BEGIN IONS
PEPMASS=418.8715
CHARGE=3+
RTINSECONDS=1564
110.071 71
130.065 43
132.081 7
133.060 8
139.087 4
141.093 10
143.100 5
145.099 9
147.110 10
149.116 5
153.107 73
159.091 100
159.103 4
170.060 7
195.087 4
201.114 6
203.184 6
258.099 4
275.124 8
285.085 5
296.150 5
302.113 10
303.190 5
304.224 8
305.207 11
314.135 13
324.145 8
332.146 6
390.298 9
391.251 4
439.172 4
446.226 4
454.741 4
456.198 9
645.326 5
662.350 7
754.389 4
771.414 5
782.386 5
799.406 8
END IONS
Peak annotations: none
Sequence: unknown
Observed mass: 1253.593 Da

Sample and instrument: Taxon: Penaeus vannamei. Sample details: material: hepatopancreas; treatment: white spot syndrome virus infection; time: 12 h post infection. Proteins were proteolysed with trypsin. These spectra were measured on Q Exactive HF.